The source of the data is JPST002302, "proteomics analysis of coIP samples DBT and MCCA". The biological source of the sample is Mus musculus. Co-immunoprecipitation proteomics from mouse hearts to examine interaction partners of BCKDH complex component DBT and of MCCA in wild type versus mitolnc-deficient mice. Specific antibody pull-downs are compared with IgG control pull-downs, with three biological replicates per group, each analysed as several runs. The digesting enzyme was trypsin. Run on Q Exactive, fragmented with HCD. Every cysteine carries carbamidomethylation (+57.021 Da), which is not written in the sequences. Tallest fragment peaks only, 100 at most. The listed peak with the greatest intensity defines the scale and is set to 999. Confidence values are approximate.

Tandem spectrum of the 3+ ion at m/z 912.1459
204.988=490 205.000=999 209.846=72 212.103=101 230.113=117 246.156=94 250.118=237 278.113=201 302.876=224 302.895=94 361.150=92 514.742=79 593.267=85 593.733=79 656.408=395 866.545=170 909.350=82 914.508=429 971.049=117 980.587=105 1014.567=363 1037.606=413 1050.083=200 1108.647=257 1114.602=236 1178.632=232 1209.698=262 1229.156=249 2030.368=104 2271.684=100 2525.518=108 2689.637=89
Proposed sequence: no peptide assigned
Observed mass: 2733.416 Da